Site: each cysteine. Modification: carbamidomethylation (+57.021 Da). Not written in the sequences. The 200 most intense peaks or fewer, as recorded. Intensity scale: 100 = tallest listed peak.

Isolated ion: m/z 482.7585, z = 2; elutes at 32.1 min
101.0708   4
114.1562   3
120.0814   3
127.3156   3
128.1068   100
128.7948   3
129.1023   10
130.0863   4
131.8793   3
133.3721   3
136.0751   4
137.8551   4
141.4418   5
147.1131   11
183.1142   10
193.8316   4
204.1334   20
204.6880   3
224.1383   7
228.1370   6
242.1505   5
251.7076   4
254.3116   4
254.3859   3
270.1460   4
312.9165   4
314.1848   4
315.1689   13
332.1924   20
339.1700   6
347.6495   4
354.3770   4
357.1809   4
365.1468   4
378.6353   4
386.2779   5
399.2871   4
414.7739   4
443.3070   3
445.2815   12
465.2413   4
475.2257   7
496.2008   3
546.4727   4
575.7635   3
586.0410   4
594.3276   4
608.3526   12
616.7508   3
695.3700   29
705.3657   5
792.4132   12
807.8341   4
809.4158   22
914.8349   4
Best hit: [+42.0106]-LNSYIQGK [0.99]
Formula: C43H69N11O14; Monoisotopic mass: 963.5025 Da; Protein match: Heme-binding protein 2 (HEBP2, Q9Y5Z4); Taxon: Homo sapiens; Precursor neutral mass: 963.502 Da; Order not shown by the fragments: none
Labelled peaks: imm(Q) at 101.0708, a1+ at 128.1068, y1-H2O+ at 129.1023, y1-NH3+ at 130.0863, imm(Y) at 136.0751, y1+ at 147.1131, y2+ at 204.1334, a2+ at 242.1505, b2+ at 270.1460, y3-H2O+ at 314.1848, y3-NH3+ at 315.1689, y3+ at 332.1924, b3-H2O+ at 339.1700, b3+ at 357.1809, internal NSY at 365.1468, y4+ at 445.2815, y5+ at 608.3526, y6+ at 695.3700, y7+ at 809.4158

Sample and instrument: The sample derives from Homo sapiens. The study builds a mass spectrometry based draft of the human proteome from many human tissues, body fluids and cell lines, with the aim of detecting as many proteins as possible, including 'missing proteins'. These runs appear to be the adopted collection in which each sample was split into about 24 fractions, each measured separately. Protease for the digest: trypsin. The method of fragmentation was HCD.